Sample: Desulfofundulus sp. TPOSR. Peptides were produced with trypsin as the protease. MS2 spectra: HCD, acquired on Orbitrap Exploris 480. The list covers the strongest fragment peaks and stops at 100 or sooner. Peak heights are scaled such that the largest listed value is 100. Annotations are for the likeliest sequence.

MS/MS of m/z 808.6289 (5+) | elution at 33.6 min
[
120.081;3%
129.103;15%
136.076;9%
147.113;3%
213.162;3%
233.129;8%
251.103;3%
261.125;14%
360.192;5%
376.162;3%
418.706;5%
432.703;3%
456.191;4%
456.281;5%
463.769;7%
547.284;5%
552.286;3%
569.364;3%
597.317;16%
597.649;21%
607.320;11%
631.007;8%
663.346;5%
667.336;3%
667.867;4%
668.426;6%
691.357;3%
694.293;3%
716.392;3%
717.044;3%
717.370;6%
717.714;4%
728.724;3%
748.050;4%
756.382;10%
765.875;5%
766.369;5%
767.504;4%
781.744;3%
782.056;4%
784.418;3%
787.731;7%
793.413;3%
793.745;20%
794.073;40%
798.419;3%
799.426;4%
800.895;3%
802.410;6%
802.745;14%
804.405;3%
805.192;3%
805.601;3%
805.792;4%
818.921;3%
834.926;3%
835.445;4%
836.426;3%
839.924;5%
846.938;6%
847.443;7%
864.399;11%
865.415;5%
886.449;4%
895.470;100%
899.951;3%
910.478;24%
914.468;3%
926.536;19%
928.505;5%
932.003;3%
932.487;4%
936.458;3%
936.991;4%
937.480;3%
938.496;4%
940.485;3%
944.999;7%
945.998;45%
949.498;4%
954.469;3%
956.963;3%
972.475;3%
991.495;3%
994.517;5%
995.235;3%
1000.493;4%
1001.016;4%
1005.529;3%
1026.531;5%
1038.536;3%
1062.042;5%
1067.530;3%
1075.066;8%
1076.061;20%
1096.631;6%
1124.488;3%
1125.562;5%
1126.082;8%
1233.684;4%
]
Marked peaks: 147.11 = y1, 716.39 = y6, 926.54 = y8, 463.77 = y8^2, 1096.63 = y10, 1233.68 = y11, 667.87 = y12^2, 846.94 = y15^2, 895.47 = y16^2, 597.32 = y16^3, 945.00 = y17^2, 1026.53 = y18^2, 1075.07 = y19^2, 717.04 = y19^3, 213.16 = b2, 456.28 = b4, 569.36 = b5, 668.43 = b6, 767.50 = b7, 910.48 = b16^2, 607.32 = b16^3, 946.00 = b17^2, 631.01 = b17^3, 994.52 = b18^2, 663.35 = b18^3, 1076.06 = b19^2, 717.71 = b19^3, 1038.54 = b28^3, 129.10 = y1-H2O, 886.45 = y16-H2O^2, 936.99 = b17-H2O^2, 937.48 = b17-NH3^2, 1067.53 = b19-NH3^2, 233.13 = int PY-CO, 261.13 = int PY, 360.19 = int PYV, 456.19 = int PGWD, 694.29 = int PGWDTH, 136.08 = imm(Y), 597.65 = y16^3 13C, 847.44 = y15^2 13C
Proposed sequence: VLKDIVVKYHSMAGYDAPYVPGWDTHGLPIEQQAIK
Match probability: 90%
Formula: C187H284N46O52S
Theoretical neutral mass: 4038.0713 Da
Bond coverage: 17 of 35
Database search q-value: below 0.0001
Precursor neutral mass: 4038.108 Da